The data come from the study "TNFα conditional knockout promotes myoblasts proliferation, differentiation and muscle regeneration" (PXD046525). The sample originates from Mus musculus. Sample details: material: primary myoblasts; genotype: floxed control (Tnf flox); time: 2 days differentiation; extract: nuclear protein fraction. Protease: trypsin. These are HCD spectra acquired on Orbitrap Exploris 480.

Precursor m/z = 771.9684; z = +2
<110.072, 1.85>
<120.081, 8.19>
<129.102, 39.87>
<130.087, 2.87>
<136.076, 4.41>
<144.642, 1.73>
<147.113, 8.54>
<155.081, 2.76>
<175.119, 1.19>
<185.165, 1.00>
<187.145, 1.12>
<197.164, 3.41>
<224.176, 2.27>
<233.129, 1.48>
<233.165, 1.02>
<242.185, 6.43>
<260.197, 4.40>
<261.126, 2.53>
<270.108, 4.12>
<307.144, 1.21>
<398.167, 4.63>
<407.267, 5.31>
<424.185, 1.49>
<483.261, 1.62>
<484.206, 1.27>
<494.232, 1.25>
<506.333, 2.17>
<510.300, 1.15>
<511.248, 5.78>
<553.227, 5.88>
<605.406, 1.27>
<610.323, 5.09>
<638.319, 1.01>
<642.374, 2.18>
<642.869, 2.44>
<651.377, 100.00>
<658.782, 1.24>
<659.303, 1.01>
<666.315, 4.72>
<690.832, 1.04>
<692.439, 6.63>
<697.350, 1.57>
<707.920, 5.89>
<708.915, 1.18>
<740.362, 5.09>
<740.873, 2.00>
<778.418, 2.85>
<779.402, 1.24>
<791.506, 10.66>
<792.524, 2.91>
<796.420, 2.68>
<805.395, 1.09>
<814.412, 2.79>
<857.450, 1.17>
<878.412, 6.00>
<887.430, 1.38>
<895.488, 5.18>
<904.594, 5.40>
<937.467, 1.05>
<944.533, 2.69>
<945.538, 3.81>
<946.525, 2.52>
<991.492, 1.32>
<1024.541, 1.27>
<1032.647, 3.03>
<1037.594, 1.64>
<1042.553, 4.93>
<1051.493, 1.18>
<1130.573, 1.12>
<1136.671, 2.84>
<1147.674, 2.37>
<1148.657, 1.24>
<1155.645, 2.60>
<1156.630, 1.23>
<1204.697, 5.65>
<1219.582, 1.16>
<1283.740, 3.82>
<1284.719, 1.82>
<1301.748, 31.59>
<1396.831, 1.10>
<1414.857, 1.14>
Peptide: KIPGDQIVSVVFIK, 99%
Modified residues: none | Chemical formula: C73H123N17O19 | Precursor error: +2.7 ppm | Matched intensity: 72% | Cleavages seen: 13 of 13 | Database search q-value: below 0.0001 | Observed mass: 1541.922 Da | Residues the ladder does not order: none
Assigned peaks: {"651.38": "y12(2+)", "129.10": "y1-18", "1301.75": "y12", "791.51": "y7", "147.11": "y1", "120.08": "imm. F", "692.44": "y6", "242.19": "b2", "707.92": "y13(2+)", "1204.70": "y11", "904.59": "y8", "407.27": "y3", "610.32": "int PGDQIV", "398.17": "int PGDQ", "260.20": "y2", "270.11": "int PGD", "1283.74": "b12", "1032.65": "y9", "130.09": "y1-17", "1136.67": "b11", "155.08": "int PG", "642.87": "y12-17(2+)", "1147.67": "y10", "224.18": "b2-18", "642.37": "b12(2+)", "506.33": "y4", "1284.72": "y12-17", "1037.59": "b10", "605.41": "y5", "510.30": "b10-18(2+)", "1396.83": "b13"}